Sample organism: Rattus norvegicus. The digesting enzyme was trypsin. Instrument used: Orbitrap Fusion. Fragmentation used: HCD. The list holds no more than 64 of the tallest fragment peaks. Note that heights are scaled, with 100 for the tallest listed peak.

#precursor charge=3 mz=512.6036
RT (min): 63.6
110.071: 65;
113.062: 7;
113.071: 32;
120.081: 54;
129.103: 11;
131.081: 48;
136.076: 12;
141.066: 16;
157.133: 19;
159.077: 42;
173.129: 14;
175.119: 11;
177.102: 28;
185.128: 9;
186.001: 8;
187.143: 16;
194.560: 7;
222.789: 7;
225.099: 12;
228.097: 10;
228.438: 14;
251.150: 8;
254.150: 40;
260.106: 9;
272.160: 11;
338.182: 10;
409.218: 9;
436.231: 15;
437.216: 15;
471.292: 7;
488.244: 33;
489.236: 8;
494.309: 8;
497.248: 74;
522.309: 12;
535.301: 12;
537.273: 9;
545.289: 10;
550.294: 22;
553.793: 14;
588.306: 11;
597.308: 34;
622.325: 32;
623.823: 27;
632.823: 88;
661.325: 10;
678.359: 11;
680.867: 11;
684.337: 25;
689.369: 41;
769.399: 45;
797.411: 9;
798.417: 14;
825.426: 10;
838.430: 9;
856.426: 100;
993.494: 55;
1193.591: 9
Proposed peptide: GTLASIHSFSVNFR
Posterior probability: 99%
Elemental formula: C69H106N20O20
Calculated monoisotopic mass: 1534.7892 Da
Bonds covered: 11 of 13
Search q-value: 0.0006
Protein match: Bone marrow proteoglycan (Prg2, Q63189)
Taxon: Rattus norvegicus
Order not shown by the fragments: G1-T2, N12-F13
Matched peaks: [(856.426, "y7"), (632.823, "y11++"), (497.248, "y8++"), (110.071, "H immonium"), (993.494, "y8"), (120.081, "F immonium"), (131.081, "a2"), (769.399, "y6"), (159.077, "b2"), (689.369, "y12++"), (254.150, "b3-H2O"), (597.308, "y10++"), (488.244, "y8-H2O++"), (622.325, "y5"), (623.823, "y11-H2O++"), (157.133, "LA-CO internal"), (141.066, "b2-H2O"), (436.231, "y3"), (553.793, "y9++"), (535.301, "y4"), (225.099, "HS internal"), (272.160, "b3"), (588.306, "y10-H2O++"), (680.867, "y12-NH3++"), (175.119, "y1"), (338.182, "SIH internal"), (409.218, "ASIH internal"), (185.128, "LA internal"), (1193.591, "y10"), (838.430, "y7-H2O"), (251.150, "IH internal")]